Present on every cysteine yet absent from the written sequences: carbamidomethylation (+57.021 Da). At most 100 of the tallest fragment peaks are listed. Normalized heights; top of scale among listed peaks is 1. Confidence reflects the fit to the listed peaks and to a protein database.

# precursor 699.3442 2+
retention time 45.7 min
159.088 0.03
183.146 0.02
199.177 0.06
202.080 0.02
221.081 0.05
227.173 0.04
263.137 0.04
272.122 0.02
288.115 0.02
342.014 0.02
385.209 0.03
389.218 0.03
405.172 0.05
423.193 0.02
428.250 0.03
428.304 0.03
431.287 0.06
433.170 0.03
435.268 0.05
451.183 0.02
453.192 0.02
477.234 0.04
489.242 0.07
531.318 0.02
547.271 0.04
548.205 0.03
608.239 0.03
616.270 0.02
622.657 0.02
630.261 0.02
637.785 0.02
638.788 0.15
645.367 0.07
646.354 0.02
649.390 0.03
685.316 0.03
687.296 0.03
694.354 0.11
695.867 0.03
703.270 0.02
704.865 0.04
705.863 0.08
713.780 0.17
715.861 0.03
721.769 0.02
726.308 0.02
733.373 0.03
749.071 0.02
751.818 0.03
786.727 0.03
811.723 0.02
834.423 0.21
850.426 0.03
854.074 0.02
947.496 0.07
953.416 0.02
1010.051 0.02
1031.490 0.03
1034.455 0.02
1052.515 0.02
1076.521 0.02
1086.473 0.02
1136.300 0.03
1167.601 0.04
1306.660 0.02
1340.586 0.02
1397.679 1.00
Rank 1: ETGYITSN[Deamidated]GVEVK (60%)
Neutral mass: 1396.674 Da
Fragment matches: {"531.318": "y5", "733.373": "y7", "834.423": "y8", "947.496": "y9", "1167.601": "y11", "288.115": "b3", "451.183": "b4", "547.271": "y10-NH3^2", "433.170": "b4-H2O", "1397.679": "parent"}

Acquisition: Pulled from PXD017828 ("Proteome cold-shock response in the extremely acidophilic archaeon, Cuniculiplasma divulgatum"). Sample from Cuniculiplasma divulgatum. Sample details: strain: S5 (JCM 30642T); material: cells; medium: modified DSMZ medium 88. Digestion was done with trypsin.